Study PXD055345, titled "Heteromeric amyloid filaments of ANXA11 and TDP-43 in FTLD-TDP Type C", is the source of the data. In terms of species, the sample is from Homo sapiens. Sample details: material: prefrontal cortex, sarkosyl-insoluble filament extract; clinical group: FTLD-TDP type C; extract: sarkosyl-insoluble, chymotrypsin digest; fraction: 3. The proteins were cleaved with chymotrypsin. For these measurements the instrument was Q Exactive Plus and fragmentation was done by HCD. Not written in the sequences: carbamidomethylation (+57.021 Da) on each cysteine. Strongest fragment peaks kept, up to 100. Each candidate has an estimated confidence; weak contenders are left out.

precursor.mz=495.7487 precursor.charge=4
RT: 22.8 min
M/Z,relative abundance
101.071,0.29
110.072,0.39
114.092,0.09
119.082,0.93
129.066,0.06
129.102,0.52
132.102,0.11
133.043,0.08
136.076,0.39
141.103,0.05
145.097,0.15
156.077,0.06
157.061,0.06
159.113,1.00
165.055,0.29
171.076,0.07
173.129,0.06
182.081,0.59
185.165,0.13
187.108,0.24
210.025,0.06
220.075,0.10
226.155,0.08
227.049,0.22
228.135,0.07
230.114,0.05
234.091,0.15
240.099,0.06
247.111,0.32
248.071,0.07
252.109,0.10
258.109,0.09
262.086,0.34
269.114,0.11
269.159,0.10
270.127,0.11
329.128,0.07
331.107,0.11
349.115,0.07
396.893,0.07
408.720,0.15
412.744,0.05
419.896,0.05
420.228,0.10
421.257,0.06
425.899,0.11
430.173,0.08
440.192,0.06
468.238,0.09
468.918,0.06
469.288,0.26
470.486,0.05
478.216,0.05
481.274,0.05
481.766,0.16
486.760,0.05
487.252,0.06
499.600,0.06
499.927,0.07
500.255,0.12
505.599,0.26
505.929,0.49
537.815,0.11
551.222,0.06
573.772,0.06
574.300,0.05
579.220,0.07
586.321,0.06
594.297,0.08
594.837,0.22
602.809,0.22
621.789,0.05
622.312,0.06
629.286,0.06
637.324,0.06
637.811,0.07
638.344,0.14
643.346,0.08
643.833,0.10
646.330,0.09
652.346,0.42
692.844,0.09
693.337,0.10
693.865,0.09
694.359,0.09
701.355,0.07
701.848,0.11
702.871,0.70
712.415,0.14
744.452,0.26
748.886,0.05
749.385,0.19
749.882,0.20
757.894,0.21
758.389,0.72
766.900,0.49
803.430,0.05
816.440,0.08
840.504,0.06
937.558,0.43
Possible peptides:
  TCSVQTDNHPKTSRVHL, very strong
PTMs: only the fixed ones
Precursor mass error: +0.7 ppm
Bonds covered: 13 of 16
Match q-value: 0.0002
Measured neutral mass: 1978.966 Da
Order not shown by the fragments: T12-V15
Peaks accounted for: 758.389 (y13-NH3²⁺), 702.871 (y12²⁺), 766.900 (y13²⁺), 937.558 (y8), 652.346 (y11²⁺), 110.072 (imm. H), 262.086 (b2), 101.071 (imm. Q), 469.288 (y8²⁺), 594.837 (y10²⁺), 757.894 (y13-H2O²⁺), 408.720 (y14⁴⁺), 234.091 (a2), 712.415 (y6), 132.102 (y1), 331.107 (b3-H2O), 537.815 (y9²⁺), 643.833 (y11-NH3²⁺), 269.159 (y2), 114.092 (y1-H2O), 694.359 (y12-NH3²⁺), 693.865 (y12-H2O²⁺), 643.346 (y11-H2O²⁺), 133.043 (imm. C(cam)), 430.173 (b4-H2O), 816.440 (y14²⁺), 349.115 (b3), 396.893 (y10³⁺), 840.504 (y7), 468.918 (y12³⁺), 586.321 (y10-NH3²⁺), 470.486 (y16⁴⁺)